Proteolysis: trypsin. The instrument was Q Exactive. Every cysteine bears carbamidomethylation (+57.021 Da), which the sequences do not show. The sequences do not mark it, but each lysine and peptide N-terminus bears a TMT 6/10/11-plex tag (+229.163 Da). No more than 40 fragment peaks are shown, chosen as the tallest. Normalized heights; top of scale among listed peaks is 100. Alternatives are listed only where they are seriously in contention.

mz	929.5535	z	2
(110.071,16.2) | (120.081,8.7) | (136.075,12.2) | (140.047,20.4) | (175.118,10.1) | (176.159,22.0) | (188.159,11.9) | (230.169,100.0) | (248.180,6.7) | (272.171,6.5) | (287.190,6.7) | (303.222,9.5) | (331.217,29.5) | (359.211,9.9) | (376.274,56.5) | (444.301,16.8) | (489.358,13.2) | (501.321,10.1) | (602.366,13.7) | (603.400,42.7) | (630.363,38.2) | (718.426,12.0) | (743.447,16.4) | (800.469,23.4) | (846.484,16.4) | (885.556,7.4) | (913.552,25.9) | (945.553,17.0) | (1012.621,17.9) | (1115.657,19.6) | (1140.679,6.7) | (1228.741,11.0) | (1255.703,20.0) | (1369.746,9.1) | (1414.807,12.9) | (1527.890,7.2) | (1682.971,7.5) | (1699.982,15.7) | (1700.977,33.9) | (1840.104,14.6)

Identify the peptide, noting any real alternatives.
TLGELGLVQDNIK
Chance of being right: 99%

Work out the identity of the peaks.
230.169 whole tag; 303.222 a1; 331.217 b1; 376.274 y1; 444.301 b2; 489.358 y2; 501.321 b3; 602.366 a4; 603.400 y3; 630.363 b4; 718.426 y4; 743.447 b5; 800.469 b6; 846.484 y5; 885.556 a7; 913.552 b7; 945.553 y6; 1012.621 b8; 1115.657 y8; 1140.679 b9; 1228.741 y9; 1255.703 b10; 1369.746 b11; 1414.807 y11; 1527.890 y12

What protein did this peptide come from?
Pyruvate carboxylase (NEMVEDRAFT_v1g178585, A7RIZ1), residues 369 to 381; the same sequence is also encoded elsewhere (other genes: 1).

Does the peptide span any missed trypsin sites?
There are none.